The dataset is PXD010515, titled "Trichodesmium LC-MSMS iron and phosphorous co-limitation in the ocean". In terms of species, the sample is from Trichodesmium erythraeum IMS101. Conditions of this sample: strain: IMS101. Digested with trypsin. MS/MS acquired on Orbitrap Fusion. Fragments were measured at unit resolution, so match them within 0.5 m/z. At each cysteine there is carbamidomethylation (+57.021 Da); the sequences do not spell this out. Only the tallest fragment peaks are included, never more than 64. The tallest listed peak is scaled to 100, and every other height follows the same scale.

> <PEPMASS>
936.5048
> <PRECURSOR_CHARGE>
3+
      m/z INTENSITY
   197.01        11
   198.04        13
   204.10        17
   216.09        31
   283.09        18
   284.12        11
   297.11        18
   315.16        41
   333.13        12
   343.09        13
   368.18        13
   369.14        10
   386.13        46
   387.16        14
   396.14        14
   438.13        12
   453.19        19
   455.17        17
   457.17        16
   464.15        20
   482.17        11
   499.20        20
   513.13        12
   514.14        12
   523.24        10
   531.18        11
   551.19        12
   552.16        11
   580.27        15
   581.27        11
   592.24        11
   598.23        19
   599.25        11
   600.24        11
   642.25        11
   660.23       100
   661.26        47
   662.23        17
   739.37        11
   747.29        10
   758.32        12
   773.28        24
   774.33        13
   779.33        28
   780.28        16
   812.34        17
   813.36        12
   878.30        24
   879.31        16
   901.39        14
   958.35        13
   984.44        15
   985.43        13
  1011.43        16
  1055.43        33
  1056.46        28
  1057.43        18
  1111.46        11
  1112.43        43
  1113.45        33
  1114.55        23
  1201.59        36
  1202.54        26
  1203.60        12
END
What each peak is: 204.10 is y2+ +GK, 333.13 is y3+ +E, 464.15 is y4+ +M, 660.23 is y6+ +PV, 773.28 is y7+ +L, 901.39 is y9+ +GA, 1055.43 is y11+ +PG, 1112.43 is y12+ +G, 216.09 is b2+ +NT, 315.16 is b3+ +V, 386.13 is b4+ +A, 499.20 is b5+ +I, 598.23 is b6+ +V, 642.25 is y6-H2O+, 198.04 is b2-H2O+, 297.11 is b3-H2O+, 482.17 is b5-NH3+, 580.27 is b6-H2O+, 1011.43 is b11-H2O+, 1111.46 is b12-NH3+, 958.35 is y10+ or b10+, 387.16 is b4+ M+1, 661.26 is y6+ M+1, 774.33 is y7+ M+1, 1113.45 is y12+ M+1
Peptide candidates: {"NTVAIVTDGSAVLGLGNLGPGGALPVMEGK": "90%"}
Formula: C122H207N33O40S; Theoretical neutral mass: 2806.4899 Da; Matched intensity: 51%; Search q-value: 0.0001; Organism: Trichodesmium erythraeum; Measured neutral mass: 2806.493 Da